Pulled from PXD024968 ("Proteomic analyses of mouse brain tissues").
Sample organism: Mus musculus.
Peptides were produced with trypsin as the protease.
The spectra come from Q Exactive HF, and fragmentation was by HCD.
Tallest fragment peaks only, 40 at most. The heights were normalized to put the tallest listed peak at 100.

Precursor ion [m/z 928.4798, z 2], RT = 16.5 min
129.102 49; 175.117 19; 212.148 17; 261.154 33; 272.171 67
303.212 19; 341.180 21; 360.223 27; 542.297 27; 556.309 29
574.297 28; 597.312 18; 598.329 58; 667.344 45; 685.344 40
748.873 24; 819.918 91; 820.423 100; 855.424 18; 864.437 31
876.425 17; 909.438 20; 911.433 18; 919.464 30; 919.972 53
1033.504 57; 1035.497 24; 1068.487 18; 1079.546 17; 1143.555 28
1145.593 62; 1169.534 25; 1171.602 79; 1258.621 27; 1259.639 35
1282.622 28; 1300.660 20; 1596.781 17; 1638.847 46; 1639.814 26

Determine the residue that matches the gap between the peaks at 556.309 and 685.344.
Observed 129.035, residue mass 129.043, matched to glutamate (E).

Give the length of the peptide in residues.
Residue count: 16.

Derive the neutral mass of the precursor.
Evaluating 2 × (m/z − 1.00728) gives 1854.945 Da.

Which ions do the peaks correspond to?
261.154: y2, 360.223: y3, 598.329: y5, 876.425: y7, 1171.602: y10, 1300.660: y11, 864.437: y15 2+, 341.180: b3, 556.309: b5, 685.344: b6, 1258.621: b11, 748.873: b13 2+, 855.424: b15 2+, 129.102: y1-H2O, 1282.622: y11-H2O, 667.344: b6-H2O, 919.464: parent-H2O 2+, 919.972: parent-NH3 2+

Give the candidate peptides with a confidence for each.
KPDSKEPVVYDTHVNK (99%)

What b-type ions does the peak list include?
b3, b5, b6, b11, b13 and b15.

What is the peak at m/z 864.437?
The peak at m/z 864.437 is assigned to y15 2+, which represents the last 15 residues (PDSKEPVVYDTHVNK), charge 2+.

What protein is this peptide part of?
Titin (Ttn, A2ASS6), residues 17946 to 17961.